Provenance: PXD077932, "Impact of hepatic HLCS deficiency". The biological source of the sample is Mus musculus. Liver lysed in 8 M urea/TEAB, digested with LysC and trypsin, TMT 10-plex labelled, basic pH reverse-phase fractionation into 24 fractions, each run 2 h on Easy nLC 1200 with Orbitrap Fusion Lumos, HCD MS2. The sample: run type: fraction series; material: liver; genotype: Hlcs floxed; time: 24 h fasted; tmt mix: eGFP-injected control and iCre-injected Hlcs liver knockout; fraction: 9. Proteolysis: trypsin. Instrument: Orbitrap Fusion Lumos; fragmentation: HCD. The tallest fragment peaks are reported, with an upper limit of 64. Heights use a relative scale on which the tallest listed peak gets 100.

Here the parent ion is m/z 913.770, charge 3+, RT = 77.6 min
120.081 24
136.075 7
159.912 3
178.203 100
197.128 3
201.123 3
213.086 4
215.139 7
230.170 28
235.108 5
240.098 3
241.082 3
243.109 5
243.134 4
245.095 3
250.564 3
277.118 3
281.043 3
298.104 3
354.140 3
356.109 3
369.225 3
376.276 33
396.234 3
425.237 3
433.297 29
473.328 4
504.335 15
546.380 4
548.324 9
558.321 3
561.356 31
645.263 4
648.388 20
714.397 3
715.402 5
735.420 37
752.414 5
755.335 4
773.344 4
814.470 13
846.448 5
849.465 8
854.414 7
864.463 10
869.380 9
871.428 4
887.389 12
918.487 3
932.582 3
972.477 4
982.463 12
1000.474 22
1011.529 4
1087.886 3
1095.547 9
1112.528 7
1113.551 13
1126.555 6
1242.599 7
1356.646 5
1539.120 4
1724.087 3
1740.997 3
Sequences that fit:
1) EIETYHNLLEGGQEDFESSGAGK[TMT6plex], firm
Mods: a TMT 6/10/11-plex tag on K23
Chemical formula: C115[13C]4H180N29[15N]O44
Share of listed intensity explained: 60%
Cleavages seen: 16 of 22
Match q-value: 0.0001
Source protein: Keratin, type I cytoskeletal 9 (KRT9, P35527)
Residues: 450-472
Neutral mass: 2738.288 Da
Ion assignments: {"120.081": "Imm-F", "136.075": "Imm-Y", "215.139": "a2", "230.170": "tag ion", "243.109": "internal GGQ", "243.134": "b2", "277.118": "internal FE", "376.276": "y1", "433.297": "y2", "504.335": "y3", "561.356": "y4", "648.388": "y5", "735.420": "y6", "755.335": "b6-H2O", "773.344": "b6", "846.448": "y7-H2O", "864.463": "y7", "869.380": "b7-H2O", "887.389": "b7", "972.477": "a8", "982.463": "b8-H2O", "1000.474": "b8", "1011.529": "y8", "1095.547": "b9-H2O", "1113.551": "b9", "1126.555": "y9", "1242.599": "b10", "1356.646": "b12"}